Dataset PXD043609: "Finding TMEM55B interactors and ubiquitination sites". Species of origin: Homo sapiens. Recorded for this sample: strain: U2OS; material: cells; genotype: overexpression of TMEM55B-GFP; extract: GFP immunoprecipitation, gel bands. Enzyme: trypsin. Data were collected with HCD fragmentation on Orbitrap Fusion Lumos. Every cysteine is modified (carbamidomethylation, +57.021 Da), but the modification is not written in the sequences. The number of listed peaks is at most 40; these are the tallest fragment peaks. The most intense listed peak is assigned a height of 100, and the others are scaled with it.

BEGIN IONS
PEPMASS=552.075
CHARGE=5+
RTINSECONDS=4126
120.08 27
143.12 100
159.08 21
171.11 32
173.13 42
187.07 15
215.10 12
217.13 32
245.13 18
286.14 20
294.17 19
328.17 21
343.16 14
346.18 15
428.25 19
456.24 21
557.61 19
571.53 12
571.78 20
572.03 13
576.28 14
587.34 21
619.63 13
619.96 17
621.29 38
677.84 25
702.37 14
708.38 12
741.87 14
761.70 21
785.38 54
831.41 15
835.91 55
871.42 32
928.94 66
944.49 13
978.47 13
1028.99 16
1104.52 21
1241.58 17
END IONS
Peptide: GLDGIPFTVDATSQIHCIEDFHRK, almost certain, 99%
Modifications: only the fixed ones; Formula: C121H186N34O38S; Explained intensity: 86%; Cleavages seen: 18 of 23; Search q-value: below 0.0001; Protein match: Thyroid receptor-interacting protein 6 (TRIP6, Q15654); Location: 371-394; Protein's organism: Homo sapiens; Neutral mass: 2755.339 Da; Order not fixed by the main ion series: G1-L2, P6-F7, F21-K24
Fragment annotation: Imm-F (120.08), a2 (143.12), internal-DA-28 (159.08), b2 (171.11), internal-DA (187.07), internal-VD (215.10), internal-PF-28 (217.13), internal-PF (245.13), b3 (286.14), y4^2 (294.17), internal-PFT-18 (328.17), b4 (343.16), internal-PFT (346.18), a5 (428.25), b5 (456.24), y13^3 (557.61), y4 (587.34), y15^3 (619.63), y15^3 13C (619.96), y9^2 (621.29), y10^2 (677.84), y5 (702.37), y11^2 (741.87), y12^2 (785.38), y6 (831.41), y13^2 (835.91), y14^2 (871.42), y15^2 (928.94), y7 (944.49), y16^2 (978.47), y17^2 (1028.99), y8 (1104.52), y9 (1241.58)